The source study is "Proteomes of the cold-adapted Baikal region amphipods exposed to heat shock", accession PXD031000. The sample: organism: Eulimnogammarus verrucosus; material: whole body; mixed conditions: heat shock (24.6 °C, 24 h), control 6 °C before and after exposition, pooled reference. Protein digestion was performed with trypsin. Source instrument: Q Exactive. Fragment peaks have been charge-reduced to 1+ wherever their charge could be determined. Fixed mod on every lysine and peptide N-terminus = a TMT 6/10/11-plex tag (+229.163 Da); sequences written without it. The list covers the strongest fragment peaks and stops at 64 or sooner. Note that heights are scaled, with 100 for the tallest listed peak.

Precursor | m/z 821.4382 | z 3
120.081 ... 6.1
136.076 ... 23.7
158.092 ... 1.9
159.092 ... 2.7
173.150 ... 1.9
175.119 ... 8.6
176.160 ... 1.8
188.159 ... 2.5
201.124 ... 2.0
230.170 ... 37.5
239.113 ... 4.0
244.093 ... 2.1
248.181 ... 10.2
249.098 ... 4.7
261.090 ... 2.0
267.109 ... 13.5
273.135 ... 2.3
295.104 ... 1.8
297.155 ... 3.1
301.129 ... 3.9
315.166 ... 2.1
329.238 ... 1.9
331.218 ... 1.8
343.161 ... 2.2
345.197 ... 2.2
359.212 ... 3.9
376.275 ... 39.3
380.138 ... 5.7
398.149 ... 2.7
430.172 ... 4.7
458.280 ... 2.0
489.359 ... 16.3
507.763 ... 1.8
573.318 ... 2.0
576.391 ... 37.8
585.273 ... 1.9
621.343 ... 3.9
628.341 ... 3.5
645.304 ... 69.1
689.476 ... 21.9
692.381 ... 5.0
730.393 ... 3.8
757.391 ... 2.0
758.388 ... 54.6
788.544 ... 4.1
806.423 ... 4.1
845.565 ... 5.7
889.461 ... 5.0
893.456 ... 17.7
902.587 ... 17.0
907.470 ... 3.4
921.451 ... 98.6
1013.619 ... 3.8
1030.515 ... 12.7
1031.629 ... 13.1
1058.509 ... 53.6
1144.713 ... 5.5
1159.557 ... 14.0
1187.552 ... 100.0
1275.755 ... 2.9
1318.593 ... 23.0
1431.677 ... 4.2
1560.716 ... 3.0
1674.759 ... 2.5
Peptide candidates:
1. EGNDLYHEMIEGGVISLK (confidence 99%)
Modified residues: only the fixed ones
Monoisotopic mass: 2461.2929 Da
Share of listed intensity explained: 90%
Cleavages seen: 15 of 17
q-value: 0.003
Peaks accounted for:
120.081 ... 6.1 ?
136.076 ... 23.7 imm. Y
158.092 ... 1.9 ?
159.092 ... 2.7 ?
173.150 ... 1.9 ?
175.119 ... 8.6 ?
176.160 ... 1.8 ?
188.159 ... 2.5 ?
201.124 ... 2.0 internal-IS
230.170 ... 37.5 intact tag
239.113 ... 4.0 internal-HE-CO
244.093 ... 2.1 internal-EGG
248.181 ... 10.2 ?
249.098 ... 4.7 internal-HE-H2O
261.090 ... 2.0 internal-EM
267.109 ... 13.5 internal-HE
273.135 ... 2.3 internal-YH-CO
295.104 ... 1.8 ?
297.155 ... 3.1 ?
301.129 ... 3.9 internal-YH
315.166 ... 2.1 ?
329.238 ... 1.9 ?
331.218 ... 1.8 a1
343.161 ... 2.2 internal-NDL
345.197 ... 2.2 ?
359.212 ... 3.9 b1
376.275 ... 39.3 y1
380.138 ... 5.7 internal-HEM-H2O
398.149 ... 2.7 internal-HEM
430.172 ... 4.7 internal-YHE
458.280 ... 2.0 ?
489.359 ... 16.3 y2
507.763 ... 1.8 ?
573.318 ... 2.0 ?
576.391 ... 37.8 y3
585.273 ... 1.9 b8-H2O++
621.343 ... 3.9 ?
628.341 ... 3.5 ?
645.304 ... 69.1 b4
689.476 ... 21.9 y4
692.381 ... 5.0 ?
730.393 ... 3.8 a5
757.391 ... 2.0 ?
758.388 ... 54.6 b5
788.544 ... 4.1 y5
806.423 ... 4.1 ?
845.565 ... 5.7 y6
889.461 ... 5.0 ?
893.456 ... 17.7 a6
902.587 ... 17.0 y7
907.470 ... 3.4 ?
921.451 ... 98.6 b6
1013.619 ... 3.8 y8-H2O
1030.515 ... 12.7 a7
1031.629 ... 13.1 y8
1058.509 ... 53.6 b7
1144.713 ... 5.5 y9
1159.557 ... 14.0 a8
1187.552 ... 100.0 b8
1275.755 ... 2.9 y10
1318.593 ... 23.0 b9
1431.677 ... 4.2 b10
1560.716 ... 3.0 b11
1674.759 ... 2.5 b13